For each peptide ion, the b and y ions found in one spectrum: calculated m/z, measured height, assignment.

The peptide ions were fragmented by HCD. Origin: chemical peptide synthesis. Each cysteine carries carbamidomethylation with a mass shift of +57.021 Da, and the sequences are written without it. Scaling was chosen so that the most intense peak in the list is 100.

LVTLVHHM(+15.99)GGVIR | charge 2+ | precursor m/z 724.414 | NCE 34
175.119 100 y1
213.160 7 b2
288.203 14 y2
314.207 11 b3
501.314 77 y5
526.360 5 b5
947.513 66 b8
1021.536 5 y9
1061.556 7 b10
1160.625 16 b11
1273.708 17 b12

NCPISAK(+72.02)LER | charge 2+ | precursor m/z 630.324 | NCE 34
175.119 21 y1
304.162 4 y2
388.219 1 y6++
417.246 2 y3
485.218 8 b4
493.287 7 y8++
543.268 3 b9++
617.362 4 y4
688.399 8 y5
775.431 42 y6
888.515 11 y7
985.568 100 y8

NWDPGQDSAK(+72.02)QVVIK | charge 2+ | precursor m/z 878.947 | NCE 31
147.113 100 y1
260.197 31 y2
301.130 71 b2
359.265 8 y3
416.156 38 b3
458.334 13 y4
530.306 1 y9++
570.231 4 b5
586.392 9 y5
594.335 2 y10++
622.846 4 y11++
650.284 1 b11++
671.372 92 y12++
698.289 3 b6
699.818 1 b12++
728.886 11 y13++
749.352 1 b13++
786.508 10 y6
857.545 3 y7
900.348 4 b8
944.578 40 y8
1059.604 17 y9
1187.663 8 y10
1244.684 6 y11
1299.560 1 b11
1341.737 65 y12
1398.628 2 b12
1456.764 21 y13
1610.781 1 b14

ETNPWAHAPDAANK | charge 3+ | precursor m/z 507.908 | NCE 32
131.081 68 y2++
147.113 70 y1
202.119 5 y4++
231.098 14 b2
261.156 54 y2
308.158 33 y6++
332.193 9 y3
343.677 9 y7++
345.140 10 b3
403.230 29 y4
412.206 34 y8++
447.725 19 y9++
518.257 15 y5
540.765 29 y10++
560.246 4 b10++
589.291 100 y11++
615.310 65 y6
646.313 21 y12++
686.347 23 y7
696.836 3 y13++
823.406 22 y8
894.443 31 y9
1080.522 2 y10